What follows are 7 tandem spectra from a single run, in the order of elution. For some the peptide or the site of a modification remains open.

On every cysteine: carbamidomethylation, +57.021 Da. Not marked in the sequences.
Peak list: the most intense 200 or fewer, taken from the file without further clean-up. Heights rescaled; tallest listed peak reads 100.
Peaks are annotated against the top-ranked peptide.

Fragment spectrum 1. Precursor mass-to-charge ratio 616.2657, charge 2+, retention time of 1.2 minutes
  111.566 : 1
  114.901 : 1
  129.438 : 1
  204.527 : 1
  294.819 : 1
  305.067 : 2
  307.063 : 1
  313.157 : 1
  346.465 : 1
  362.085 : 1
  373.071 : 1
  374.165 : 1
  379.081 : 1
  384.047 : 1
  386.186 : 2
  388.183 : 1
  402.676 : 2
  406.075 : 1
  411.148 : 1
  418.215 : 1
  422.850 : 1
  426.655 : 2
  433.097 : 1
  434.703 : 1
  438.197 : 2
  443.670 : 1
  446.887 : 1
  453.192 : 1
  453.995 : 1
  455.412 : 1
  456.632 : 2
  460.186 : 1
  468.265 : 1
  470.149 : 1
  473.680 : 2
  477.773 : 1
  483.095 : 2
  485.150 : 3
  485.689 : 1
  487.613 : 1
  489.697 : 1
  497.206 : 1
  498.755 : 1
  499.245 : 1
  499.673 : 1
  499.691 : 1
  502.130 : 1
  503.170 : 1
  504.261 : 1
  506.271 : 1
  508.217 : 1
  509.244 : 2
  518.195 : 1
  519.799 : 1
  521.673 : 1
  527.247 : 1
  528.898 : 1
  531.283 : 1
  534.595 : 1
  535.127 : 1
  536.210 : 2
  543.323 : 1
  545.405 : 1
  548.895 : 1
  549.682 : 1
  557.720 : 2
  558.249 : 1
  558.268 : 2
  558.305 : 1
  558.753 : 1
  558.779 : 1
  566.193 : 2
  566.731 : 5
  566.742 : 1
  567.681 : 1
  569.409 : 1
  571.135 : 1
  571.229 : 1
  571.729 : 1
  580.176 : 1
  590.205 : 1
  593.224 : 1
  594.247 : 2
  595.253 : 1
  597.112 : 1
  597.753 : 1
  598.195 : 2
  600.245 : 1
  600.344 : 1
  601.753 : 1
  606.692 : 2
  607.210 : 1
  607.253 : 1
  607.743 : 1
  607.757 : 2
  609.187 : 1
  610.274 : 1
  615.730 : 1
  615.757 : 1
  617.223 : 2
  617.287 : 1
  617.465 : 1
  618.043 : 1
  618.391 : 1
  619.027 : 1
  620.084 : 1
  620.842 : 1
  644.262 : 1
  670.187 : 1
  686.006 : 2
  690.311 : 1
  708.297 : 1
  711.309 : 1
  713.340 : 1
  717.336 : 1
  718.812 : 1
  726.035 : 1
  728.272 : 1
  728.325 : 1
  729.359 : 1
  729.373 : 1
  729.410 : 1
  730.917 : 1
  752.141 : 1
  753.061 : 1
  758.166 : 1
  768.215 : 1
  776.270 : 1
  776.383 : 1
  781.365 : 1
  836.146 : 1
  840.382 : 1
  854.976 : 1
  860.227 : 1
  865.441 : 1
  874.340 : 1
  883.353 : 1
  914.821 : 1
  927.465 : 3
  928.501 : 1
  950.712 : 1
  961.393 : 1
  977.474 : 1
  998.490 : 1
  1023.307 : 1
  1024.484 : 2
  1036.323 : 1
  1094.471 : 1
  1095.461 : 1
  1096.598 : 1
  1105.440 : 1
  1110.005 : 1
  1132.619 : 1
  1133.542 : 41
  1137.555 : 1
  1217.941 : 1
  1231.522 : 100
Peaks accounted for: 504.261 -> y4, 729.359 -> y6, 927.465 -> y8, 1094.471 -> y9, 305.067 -> b2, 503.170 -> b4, 728.272 -> b6, 498.755 -> y9-H3PO4++, 485.150 -> b4-H2O, 607.253 -> precursor-H2O++, 607.757 -> precursor-NH3++
Leading candidate: HS(ph)PTPQQSNR, good
Backbone bonds with an ion: 4 of 9; Source protein: Serine/arginine repetitive matrix protein 1 (SRRM1, Q8IYB3); Order taken from the database: P3-T4, P5-Q6, Q7-R10

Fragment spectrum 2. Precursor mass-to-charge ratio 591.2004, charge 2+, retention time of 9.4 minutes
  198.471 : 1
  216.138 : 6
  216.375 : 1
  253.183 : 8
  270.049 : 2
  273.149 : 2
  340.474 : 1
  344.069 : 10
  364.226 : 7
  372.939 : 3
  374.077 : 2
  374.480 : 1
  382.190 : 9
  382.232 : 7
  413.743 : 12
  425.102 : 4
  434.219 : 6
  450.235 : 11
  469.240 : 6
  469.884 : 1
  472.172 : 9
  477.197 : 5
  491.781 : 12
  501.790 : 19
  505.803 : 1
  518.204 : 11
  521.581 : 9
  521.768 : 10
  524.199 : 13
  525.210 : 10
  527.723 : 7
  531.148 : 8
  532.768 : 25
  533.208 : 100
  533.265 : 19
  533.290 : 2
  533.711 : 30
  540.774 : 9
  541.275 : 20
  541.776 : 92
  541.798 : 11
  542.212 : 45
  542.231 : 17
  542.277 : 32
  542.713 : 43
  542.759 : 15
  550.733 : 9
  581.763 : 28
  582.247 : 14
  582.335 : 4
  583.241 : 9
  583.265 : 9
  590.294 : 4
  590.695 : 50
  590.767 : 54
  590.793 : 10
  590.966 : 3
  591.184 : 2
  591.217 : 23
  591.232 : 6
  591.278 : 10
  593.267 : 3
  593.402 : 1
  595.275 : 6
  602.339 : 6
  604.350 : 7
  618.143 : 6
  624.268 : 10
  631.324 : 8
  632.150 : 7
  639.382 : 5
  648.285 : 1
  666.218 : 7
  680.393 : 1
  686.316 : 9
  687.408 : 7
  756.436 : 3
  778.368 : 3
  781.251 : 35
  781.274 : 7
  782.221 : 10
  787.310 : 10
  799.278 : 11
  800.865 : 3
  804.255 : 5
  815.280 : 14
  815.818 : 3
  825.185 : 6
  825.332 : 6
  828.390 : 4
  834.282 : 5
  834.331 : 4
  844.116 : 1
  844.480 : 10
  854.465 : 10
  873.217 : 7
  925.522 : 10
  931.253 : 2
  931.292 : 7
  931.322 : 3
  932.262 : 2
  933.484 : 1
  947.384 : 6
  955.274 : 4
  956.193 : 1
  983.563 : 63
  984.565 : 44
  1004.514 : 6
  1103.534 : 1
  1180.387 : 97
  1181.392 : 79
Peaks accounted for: 931.253 -> y7, 666.218 -> b5, 781.251 -> b6, 216.138 -> y2-H3PO4, 542.212 -> precursor-H3PO4++, 1181.392 -> precursor, 542.713 -> precursor-H3PO4++ isotope, 932.262 -> y7 isotope
Leading candidate: HIGY(ph)DDSS(ph)K, tentative; HIGY(ph)DDS(ph)SK, speculative
The peaks do not settle the modification site.
Source protein: S-adenosylmethionine synthase isoform type-2 (MAT2A, P31153)

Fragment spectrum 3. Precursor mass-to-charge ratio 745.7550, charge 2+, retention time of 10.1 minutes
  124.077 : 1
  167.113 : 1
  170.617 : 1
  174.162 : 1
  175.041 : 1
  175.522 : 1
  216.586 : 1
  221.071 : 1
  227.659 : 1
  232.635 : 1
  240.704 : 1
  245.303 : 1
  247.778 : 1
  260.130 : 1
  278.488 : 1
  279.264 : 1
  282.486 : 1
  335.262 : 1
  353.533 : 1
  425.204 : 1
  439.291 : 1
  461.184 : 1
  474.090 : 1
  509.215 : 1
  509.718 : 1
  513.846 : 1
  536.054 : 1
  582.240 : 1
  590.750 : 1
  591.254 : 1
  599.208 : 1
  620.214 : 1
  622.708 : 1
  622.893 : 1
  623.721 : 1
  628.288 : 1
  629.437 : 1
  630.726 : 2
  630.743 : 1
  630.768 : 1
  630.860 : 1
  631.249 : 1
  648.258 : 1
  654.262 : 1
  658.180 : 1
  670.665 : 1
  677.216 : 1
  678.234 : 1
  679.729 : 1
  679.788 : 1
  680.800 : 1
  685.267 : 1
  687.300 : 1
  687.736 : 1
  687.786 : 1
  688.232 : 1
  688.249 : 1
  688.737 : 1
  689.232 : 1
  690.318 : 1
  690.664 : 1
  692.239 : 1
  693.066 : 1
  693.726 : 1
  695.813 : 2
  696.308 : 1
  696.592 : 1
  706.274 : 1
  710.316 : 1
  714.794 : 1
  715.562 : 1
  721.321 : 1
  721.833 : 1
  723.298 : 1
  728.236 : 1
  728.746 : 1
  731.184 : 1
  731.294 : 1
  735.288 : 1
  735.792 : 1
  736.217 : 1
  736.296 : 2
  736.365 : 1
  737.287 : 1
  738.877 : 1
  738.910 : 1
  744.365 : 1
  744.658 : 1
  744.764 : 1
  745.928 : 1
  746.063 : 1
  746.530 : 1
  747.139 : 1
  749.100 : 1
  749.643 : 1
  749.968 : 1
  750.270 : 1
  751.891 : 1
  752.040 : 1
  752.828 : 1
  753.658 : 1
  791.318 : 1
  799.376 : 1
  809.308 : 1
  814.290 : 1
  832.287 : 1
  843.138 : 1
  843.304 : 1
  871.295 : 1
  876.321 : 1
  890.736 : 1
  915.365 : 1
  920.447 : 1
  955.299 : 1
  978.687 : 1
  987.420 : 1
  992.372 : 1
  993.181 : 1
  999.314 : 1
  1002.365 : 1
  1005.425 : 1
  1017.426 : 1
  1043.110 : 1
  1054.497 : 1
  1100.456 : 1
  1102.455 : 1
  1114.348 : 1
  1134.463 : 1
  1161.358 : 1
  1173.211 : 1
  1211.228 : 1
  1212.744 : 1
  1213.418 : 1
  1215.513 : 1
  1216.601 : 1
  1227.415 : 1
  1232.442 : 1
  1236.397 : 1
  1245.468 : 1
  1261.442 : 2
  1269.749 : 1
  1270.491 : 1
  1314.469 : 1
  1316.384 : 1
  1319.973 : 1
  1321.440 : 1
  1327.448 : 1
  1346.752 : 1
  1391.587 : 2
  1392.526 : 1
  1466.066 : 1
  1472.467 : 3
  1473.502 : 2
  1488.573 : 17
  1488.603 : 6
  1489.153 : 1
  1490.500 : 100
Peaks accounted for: 620.214 -> y4, 677.216 -> y5, 1017.426 -> y8, 509.215 -> y8++, 630.726 -> y9++, 688.232 -> y10++, 474.090 -> b3, 658.180 -> b5, 814.290 -> b6, 871.295 -> b7, 1114.348 -> b8, 1316.384 -> b10, 679.729 -> y10-NH3++, 843.304 -> a7, 1490.500 -> precursor, 509.718 -> y8++ isotope, 688.737 -> y10++ isotope
Leading candidate: DDY(ph)PSRGY(ph)SDR, speculative; DDY(ph)PSRGYS(ph)DR, speculative; DDY(ph)PS(ph)RGYSDR, speculative; DDYPSRGY(ph)S(ph)DR, speculative
The peaks do not settle the modification site.

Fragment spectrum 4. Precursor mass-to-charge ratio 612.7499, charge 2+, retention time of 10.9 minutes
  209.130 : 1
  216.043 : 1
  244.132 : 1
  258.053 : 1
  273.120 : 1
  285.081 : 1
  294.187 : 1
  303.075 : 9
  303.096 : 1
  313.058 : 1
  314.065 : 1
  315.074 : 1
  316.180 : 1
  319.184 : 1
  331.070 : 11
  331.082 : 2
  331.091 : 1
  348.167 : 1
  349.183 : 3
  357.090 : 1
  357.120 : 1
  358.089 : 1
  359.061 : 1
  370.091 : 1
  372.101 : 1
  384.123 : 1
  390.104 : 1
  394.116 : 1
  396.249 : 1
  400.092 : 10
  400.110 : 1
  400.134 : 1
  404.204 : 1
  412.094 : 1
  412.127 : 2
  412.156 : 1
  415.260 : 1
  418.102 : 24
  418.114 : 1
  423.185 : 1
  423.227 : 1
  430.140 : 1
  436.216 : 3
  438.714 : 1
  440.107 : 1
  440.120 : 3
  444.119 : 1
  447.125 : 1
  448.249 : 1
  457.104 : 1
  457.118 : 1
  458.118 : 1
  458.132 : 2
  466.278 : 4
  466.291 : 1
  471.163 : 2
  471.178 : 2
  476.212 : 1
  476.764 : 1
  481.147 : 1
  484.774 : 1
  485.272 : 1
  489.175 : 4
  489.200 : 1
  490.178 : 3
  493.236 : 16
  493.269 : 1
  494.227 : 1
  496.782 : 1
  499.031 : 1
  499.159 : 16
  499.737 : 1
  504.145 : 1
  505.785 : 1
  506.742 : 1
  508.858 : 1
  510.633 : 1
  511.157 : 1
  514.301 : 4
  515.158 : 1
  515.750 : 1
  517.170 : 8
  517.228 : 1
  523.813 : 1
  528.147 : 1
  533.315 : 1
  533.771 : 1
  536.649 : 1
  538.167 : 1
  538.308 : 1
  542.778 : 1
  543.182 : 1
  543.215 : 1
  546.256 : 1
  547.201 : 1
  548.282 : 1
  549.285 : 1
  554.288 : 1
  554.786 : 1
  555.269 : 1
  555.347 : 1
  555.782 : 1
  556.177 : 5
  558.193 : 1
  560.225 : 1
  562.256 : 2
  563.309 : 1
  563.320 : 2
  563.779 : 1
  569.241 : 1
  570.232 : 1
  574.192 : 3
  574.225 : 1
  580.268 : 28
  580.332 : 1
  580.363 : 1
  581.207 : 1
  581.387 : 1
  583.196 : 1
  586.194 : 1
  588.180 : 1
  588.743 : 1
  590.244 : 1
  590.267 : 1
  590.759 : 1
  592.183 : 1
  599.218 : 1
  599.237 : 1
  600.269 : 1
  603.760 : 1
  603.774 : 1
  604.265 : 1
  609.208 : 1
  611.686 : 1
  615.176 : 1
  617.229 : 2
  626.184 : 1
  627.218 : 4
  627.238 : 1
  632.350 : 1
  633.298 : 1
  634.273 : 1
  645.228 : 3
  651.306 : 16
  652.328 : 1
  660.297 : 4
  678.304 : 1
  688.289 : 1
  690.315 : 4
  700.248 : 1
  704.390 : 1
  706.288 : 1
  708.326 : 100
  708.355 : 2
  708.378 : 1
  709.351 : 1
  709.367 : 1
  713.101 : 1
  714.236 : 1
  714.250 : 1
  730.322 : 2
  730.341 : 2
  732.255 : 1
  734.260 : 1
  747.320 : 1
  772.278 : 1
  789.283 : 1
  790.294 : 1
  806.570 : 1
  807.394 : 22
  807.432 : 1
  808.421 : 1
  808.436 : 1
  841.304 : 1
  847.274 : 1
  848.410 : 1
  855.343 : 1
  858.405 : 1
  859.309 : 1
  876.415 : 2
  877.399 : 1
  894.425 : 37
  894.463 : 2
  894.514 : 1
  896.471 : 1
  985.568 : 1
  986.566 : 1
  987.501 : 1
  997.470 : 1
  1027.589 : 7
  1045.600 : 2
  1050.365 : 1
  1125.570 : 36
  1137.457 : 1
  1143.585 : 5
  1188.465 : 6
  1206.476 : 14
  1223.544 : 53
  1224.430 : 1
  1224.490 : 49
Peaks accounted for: 349.183 -> y3, 436.216 -> y4, 493.236 -> y5, 580.268 -> y6, 651.306 -> y7, 708.326 -> y8, 807.394 -> y9, 404.204 -> y9++, 894.425 -> y10, 1137.457 -> y11, 331.070 -> b2, 418.102 -> b3, 517.170 -> b4, 574.192 -> b5, 645.228 -> b6, 732.255 -> b7, 789.283 -> b8, 476.212 -> y5-NH3, 562.256 -> y6-H2O, 633.298 -> y7-H2O, 634.273 -> y7-NH3, 690.315 -> y8-H2O, 876.415 -> y10-H2O, 877.399 -> y10-NH3, 438.714 -> y10-H2O++, 560.225 -> y11-H2O++, 313.058 -> b2-H2O, 400.092 -> b3-H2O, 499.159 -> b4-H2O, 556.177 -> b5-H2O, 627.218 -> b6-H2O, 714.250 -> b7-H2O, 303.075 -> a2, 390.104 -> a3, 489.175 -> a4, 617.229 -> a6, 1224.490 -> precursor, 273.120 -> int. GASG, 412.127 -> int. Y(ph)SV-H2O, 430.140 -> int. Y(ph)SV, 216.043 -> immonium Y(ph), 490.178 -> a4 isotope
Leading candidate: SY(ph)SVGASGSSSR, firm
Backbone bonds with an ion: 9 of 11; Source protein: Cleavage and polyadenylation specificity factor subunit 7 (CPSF7, Q8N684); Order taken from the database: S10-R12

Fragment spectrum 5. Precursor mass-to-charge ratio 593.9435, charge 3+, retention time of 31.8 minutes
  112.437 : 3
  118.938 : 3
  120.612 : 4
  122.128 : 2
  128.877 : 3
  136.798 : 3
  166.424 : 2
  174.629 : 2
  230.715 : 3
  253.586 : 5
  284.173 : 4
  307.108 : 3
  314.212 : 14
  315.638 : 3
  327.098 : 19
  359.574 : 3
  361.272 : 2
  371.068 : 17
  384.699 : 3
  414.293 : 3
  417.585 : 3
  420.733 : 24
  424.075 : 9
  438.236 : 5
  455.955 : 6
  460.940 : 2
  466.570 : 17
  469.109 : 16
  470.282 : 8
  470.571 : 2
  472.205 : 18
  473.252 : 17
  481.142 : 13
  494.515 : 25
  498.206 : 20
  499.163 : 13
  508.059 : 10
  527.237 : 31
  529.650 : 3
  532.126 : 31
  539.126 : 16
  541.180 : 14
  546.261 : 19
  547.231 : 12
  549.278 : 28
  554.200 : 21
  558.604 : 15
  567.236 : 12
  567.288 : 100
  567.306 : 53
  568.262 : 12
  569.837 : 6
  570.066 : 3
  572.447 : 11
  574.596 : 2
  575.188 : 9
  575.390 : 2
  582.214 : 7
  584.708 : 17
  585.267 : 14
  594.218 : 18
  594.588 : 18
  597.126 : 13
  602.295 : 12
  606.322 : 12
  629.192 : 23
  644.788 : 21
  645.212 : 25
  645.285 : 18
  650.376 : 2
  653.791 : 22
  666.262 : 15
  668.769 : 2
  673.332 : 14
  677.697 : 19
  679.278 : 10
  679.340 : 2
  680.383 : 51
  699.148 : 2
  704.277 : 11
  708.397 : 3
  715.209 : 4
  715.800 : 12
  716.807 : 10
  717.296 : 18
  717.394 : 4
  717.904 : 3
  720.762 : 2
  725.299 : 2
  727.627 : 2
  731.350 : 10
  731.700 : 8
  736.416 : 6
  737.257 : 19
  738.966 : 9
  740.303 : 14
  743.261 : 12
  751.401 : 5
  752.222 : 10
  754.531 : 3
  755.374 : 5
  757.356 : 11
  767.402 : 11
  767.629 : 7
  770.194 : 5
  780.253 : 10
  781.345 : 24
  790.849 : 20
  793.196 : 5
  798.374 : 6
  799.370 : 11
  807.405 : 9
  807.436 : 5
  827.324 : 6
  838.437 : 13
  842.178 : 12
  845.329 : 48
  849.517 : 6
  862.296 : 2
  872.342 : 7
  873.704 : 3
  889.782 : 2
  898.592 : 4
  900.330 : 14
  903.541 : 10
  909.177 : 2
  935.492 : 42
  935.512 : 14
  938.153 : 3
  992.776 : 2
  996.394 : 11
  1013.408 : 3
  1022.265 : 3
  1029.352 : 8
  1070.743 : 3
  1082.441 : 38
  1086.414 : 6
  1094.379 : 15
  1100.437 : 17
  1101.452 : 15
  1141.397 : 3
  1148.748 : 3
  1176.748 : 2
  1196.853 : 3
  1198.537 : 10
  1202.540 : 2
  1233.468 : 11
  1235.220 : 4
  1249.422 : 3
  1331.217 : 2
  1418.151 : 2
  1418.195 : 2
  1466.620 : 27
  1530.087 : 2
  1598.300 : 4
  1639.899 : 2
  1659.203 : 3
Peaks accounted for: 284.173 -> y2, 567.288 -> y5, 680.383 -> y6, 767.402 -> y7, 838.437 -> y8, 935.492 -> y9, 653.791 -> y11++, 1466.620 -> y12, 527.237 -> y13+++, 314.212 -> b3, 602.295 -> b5, 845.329 -> b6, 1013.408 -> b8, 1100.437 -> b9, 549.278 -> y5-H2O, 644.788 -> y11-H2O++, 725.299 -> y12-NH3++, 781.345 -> y13-H2O++, 585.267 -> b5-NH3, 827.324 -> b6-H2O, 996.394 -> b8-NH3, 1082.441 -> b9-H2O, 532.126 -> int. CQY(ph), 645.212 -> int. LCQY(ph), 645.285 -> y11-H2O++ isotope
Leading candidate: SILCQY(ph)PASLPDAHK, firm
Backbone bonds with an ion: 10 of 14; Source protein: HAUS augmin-like complex subunit 6 (HAUS6, Q7Z4H7); Order taken from the database: S1-I2, P11-A13, H14-K15

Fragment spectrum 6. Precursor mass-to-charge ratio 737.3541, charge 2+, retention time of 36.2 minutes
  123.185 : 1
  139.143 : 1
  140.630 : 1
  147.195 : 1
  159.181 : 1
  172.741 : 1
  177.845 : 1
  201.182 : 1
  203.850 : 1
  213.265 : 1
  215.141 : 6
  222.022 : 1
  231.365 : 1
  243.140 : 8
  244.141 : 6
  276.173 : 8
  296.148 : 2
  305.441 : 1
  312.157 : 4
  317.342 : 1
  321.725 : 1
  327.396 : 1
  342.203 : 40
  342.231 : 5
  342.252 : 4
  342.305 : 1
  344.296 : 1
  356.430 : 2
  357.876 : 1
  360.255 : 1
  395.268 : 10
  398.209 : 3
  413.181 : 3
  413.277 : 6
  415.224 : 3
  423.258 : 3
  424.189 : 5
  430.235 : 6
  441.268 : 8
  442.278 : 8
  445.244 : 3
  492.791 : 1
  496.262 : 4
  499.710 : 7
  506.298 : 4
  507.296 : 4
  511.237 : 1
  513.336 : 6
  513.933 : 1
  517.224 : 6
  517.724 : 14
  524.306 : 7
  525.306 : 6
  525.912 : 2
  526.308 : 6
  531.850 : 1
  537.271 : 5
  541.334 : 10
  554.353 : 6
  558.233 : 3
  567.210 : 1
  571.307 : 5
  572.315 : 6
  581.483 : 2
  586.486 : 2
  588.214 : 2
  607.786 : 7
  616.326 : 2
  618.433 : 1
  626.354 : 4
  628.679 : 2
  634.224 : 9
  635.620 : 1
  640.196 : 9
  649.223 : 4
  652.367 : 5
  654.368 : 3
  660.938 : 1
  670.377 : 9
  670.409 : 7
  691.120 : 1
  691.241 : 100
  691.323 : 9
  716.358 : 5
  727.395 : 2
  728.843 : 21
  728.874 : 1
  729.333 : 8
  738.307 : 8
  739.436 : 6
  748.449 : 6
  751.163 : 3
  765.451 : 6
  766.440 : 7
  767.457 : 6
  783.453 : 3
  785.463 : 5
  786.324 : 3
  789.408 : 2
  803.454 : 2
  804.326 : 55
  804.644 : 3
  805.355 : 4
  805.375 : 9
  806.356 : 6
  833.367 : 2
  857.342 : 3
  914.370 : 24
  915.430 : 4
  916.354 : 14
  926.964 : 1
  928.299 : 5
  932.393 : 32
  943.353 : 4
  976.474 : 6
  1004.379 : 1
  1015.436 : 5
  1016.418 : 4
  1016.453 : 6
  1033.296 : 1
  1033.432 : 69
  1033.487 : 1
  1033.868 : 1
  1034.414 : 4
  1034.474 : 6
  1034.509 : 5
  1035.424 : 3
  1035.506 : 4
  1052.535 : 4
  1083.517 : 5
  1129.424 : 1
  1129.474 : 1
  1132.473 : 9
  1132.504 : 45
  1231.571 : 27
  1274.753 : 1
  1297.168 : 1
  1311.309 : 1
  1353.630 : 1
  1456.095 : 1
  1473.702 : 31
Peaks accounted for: 634.224 -> y4, 691.241 -> y5, 804.326 -> y6, 932.393 -> y7, 1033.432 -> y8, 517.224 -> y8++, 1132.504 -> y9, 1231.571 -> y10, 342.203 -> b3, 441.268 -> b4, 670.377 -> b6, 783.453 -> b7, 1083.517 -> b9, 786.324 -> y6-H2O, 914.370 -> y7-H2O, 1015.436 -> y8-H2O, 1016.418 -> y8-NH3, 558.233 -> y9-NH3++, 607.786 -> y10-NH3++, 423.258 -> b4-H2O, 524.306 -> b5-H2O, 652.367 -> b6-H2O, 765.451 -> b7-H2O, 766.440 -> b7-NH3, 215.141 -> a2, 413.277 -> a4, 728.843 -> precursor-NH3++, 1473.702 -> precursor
Leading candidate: ELVVTQLGY(ph)DTR, firm
Backbone bonds with an ion: 8 of 11; Source protein: ATP-dependent 6-phosphofructokinase, platelet type (PFKP, Q01813); Order taken from the database: E1-L2, D10-R12

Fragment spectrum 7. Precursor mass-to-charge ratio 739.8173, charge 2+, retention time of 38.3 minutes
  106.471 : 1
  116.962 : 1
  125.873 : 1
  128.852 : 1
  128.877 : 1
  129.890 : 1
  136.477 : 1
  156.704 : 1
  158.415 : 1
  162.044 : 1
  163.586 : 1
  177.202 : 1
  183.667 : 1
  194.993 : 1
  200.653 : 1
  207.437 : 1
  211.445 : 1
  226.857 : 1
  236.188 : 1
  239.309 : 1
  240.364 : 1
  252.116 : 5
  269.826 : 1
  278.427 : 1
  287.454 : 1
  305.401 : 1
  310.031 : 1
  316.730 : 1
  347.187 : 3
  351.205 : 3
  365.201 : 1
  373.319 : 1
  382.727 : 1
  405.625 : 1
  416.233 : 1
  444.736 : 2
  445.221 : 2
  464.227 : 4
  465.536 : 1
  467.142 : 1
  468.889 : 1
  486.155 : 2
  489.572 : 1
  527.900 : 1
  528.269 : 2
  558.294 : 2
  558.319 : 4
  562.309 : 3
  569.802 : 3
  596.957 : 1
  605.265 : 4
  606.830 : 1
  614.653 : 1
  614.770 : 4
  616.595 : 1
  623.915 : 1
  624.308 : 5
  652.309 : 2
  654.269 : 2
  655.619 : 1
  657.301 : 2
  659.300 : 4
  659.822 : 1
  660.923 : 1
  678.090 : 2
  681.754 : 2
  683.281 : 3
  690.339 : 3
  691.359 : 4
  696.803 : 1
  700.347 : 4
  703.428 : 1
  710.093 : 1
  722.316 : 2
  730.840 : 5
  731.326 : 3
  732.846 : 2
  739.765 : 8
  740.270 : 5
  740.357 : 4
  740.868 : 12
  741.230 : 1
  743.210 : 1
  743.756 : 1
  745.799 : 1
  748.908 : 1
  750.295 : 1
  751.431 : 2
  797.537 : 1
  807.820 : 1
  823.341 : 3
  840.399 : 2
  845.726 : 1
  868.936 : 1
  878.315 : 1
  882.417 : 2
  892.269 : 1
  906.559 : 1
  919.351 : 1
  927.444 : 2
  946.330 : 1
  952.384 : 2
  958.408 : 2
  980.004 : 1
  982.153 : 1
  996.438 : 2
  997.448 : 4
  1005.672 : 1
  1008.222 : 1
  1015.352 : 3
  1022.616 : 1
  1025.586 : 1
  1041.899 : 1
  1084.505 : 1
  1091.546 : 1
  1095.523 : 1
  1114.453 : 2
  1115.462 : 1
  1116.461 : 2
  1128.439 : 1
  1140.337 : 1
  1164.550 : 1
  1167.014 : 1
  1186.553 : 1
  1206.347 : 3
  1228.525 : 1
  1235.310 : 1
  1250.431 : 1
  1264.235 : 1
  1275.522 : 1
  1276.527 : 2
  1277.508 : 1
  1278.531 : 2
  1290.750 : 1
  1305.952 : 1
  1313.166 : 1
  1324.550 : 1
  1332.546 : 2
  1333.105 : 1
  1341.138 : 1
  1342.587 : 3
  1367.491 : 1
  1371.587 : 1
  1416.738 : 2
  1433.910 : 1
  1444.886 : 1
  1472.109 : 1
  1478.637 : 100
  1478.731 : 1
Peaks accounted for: 351.205 -> y3, 1114.453 -> y8, 365.201 -> b3, 657.301 -> b5, 1015.352 -> b7, 1128.439 -> b8, 1275.522 -> b9, 1332.546 -> b10, 605.265 -> y9-H2O++, 1324.550 -> y10-NH3, 347.187 -> b3-H2O, 1478.637 -> precursor, 1115.462 -> y8 isotope, 1276.527 -> b9 isotope
Leading candidate: HNLYEY(ph)DLFGK, good
Backbone bonds with an ion: 6 of 10; Source protein: Zinc finger protein 569 (ZNF569, Q5MCW4); Order taken from the database: H1-L3, Y4-E5, Y6-D7

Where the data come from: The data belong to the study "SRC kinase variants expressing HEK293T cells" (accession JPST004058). Sample origin: Homo sapiens. Enzymatic digestion was performed using trypsin.